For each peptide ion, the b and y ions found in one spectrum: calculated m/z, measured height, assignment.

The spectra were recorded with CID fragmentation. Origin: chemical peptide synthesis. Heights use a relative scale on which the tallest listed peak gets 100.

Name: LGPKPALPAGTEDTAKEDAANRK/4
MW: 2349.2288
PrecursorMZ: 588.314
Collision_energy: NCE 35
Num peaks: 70
171.113 1 b2
187.115 1 y5+++
209.132 1 y3++
225.458 1 y6+++
247.160 1 b5++
268.166 1 b3
268.472 1 y7+++
280.169 5 y5++
303.214 1 y2
311.170 1 y8+++
334.849 1 y9+++
337.683 1 y6++
339.221 5 b7++
368.532 1 y10+++
387.747 9 b8++
396.261 1 b4
402.204 2 y7++
406.874 1 y11+++
417.257 2 y3
423.266 9 b9++
451.777 3 b10++
466.251 1 y8++
483.571 7 y13+++
488.294 3 y4
493.313 3 b5
501.770 2 y9++
502.300 7 b11++
502.578 7 y14+++
516.619 4 b16+++
526.257 3 y15+++
564.350 23 b6
566.822 8 b12++
596.302 2 y17+++
597.976 2 b18+++
609.807 12 y11++
621.655 1 b19+++
624.335 2 b13++
645.334 4 b20+++
652.332 4 y19+++
674.329 10 y12++
674.358 10 y6
674.859 13 b14++
677.434 100 b7
683.348 3 b21+++
710.378 3 b15++
724.852 19 y13++
727.382 5 y21+++
735.382 8 b22+++
746.389 6 y22+++
753.363 70 y14++
774.425 3 b16++
774.487 3 b8
788.882 36 y15++
803.401 2 y7
837.408 51 y16++
845.524 5 b9
896.460 6 b18++
902.546 2 b10
929.469 4 y18++
931.496 1 y8
967.497 1 b20++
977.995 1 y19++
1002.533 1 y9
1003.594 1 b11
1024.518 1 b21++
1090.569 1 y21++
1103.580 1 y10
1132.636 1 b12
1218.607 1 y11
1247.663 1 b13

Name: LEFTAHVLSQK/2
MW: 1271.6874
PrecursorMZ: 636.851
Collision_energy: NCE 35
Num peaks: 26
243.134 13 b2
275.171 2 y2
350.177 1 b6++
356.211 2 y6++
362.203 20 y3
390.202 3 b3
391.730 3 y7++
399.711 1 b7++
442.253 3 y8++
475.287 15 y4
491.250 2 b4
515.788 100 y9++
562.287 4 b5
563.798 1 b10++
574.356 14 y5
580.309 14 y10++
699.346 9 b6
711.415 38 y6
782.452 26 y7
798.414 17 b7
883.500 31 y8
911.499 26 b8
998.531 5 b9
1030.568 32 y9
1126.589 6 b10
1159.611 1 y10

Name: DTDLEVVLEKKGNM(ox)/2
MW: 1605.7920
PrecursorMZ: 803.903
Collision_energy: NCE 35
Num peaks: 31
280.096 1 y2
332.109 2 b3
337.118 1 y3
418.221 1 y7++
445.193 1 b4
465.213 3 y4
467.755 1 y8++
517.289 1 y9++
574.235 4 b5
581.810 1 y10++
593.308 6 y5
638.352 6 y11++
664.359 1 b12++
673.304 6 b6
695.866 1 y12++
721.380 4 b13++
722.350 8 y6
746.390 14 y13++
772.372 100 b7
835.434 9 y7
885.456 2 b8
934.503 8 y8
1014.499 2 b9
1033.571 5 y9
1142.594 1 b10
1162.614 2 y10
1270.689 2 b11
1275.698 1 y11
1327.710 1 b12
1390.725 1 y12
1441.753 1 b13